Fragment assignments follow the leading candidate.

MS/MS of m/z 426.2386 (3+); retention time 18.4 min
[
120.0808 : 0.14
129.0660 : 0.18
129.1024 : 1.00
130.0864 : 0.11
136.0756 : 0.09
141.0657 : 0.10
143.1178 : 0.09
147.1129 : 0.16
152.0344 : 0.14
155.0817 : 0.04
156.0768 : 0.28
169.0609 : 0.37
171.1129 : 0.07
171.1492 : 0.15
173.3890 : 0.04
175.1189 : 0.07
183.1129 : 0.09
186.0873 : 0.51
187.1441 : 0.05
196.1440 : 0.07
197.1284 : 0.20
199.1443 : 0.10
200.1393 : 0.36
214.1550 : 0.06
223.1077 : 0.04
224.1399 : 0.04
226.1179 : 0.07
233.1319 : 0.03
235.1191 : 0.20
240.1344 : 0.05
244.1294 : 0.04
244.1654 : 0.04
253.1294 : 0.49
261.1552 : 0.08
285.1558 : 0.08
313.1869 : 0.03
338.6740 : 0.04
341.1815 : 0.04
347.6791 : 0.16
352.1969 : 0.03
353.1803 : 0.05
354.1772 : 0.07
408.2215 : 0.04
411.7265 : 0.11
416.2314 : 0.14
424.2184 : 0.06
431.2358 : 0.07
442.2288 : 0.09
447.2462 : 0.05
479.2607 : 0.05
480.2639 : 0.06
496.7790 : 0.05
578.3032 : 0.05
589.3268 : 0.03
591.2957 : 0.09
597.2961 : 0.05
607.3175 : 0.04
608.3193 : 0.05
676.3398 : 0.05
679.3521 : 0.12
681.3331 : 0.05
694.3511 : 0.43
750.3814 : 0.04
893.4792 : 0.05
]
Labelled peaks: 156.0768 (y1+) | 253.1294 (y2+) | 354.1772 (y3+) | 597.2961 (y6+) | 694.3511 (y7+) | 347.6791 (y7++) | 411.7265 (y8++) | 893.4792 (y9+) | 447.2462 (y9++) | 496.7790 (y10++) | 186.0873 (b2+) | 285.1558 (b3+) | 235.1191 (y2-H2O+) | 676.3398 (y7-H2O+) | 338.6740 (y7-H2O++) | 169.0609 (b2-NH3+) | 226.1179 (int GSV-H2O) | 244.1294 (int GSV) | 341.1815 (int PGSV) | 442.2288 (int PGSVT)
Best hit: GQVVAKPGSVTPH
Conf.: 99%
Other contenders: none close
Elemental formula: C56H93N17O17
Monoisotopic mass: 1275.6935 Da
Precursor mass error: +0.3 ppm
Intensity explained: 41%
Bond coverage: 9 of 12
Stretches of unproven order: G1-Q2, G8-V10

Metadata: The sample: organism: human gut microbiota; material: fecal microbes (stool). Proteins were subjected to digestion with trypsin. Measured on Orbitrap Fusion (HCD).